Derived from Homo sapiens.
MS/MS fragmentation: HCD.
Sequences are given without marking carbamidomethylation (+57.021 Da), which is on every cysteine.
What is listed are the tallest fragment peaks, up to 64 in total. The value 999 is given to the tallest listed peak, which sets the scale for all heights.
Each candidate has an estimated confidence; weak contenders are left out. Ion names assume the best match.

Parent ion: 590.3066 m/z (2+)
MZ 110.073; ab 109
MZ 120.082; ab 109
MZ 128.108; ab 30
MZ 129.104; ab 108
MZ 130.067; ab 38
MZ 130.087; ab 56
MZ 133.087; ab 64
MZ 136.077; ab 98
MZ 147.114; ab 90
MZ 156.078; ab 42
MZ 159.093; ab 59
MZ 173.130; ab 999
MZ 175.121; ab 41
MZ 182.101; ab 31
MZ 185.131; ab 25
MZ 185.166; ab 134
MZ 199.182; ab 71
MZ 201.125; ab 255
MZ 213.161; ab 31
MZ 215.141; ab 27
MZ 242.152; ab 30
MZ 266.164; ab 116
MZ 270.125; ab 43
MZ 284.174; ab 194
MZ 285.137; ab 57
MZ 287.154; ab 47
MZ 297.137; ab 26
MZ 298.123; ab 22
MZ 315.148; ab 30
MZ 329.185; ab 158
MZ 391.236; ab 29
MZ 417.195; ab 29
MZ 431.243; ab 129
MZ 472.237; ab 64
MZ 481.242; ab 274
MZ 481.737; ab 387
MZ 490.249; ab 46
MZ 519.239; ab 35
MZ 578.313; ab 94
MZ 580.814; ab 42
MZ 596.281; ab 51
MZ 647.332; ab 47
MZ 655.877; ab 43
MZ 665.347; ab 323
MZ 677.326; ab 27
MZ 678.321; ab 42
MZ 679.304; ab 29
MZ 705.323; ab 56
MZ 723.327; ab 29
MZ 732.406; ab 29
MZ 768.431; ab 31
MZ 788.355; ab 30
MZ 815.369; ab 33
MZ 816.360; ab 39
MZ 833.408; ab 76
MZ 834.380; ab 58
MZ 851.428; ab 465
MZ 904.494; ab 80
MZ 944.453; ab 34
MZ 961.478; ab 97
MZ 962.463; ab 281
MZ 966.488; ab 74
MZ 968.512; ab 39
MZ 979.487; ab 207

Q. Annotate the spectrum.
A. 110.073 immonium H, 120.082 immonium F, 129.104 y1-H2O, 130.087 y1-NH3, 147.114 y1, 159.093 immonium W, 173.130 a2, 201.125 b2, 242.152 int. IQ, 266.164 y2-H2O, 284.174 y2, 285.137 int. FH, 287.154 int. QW-CO, 315.148 int. QW, 329.185 b3, 431.243 y3, 481.242 y7-H2O++, 481.737 y7-NH3++, 490.249 y7++, 519.239 int. SFFH, 578.313 y4, 647.332 y5-H2O, 665.347 y5, 851.428 y6, 961.478 y7-H2O, 962.463 y7-NH3, 979.487 y7

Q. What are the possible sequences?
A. SIQWSFFHK
How sure: 0.99
Other candidates: none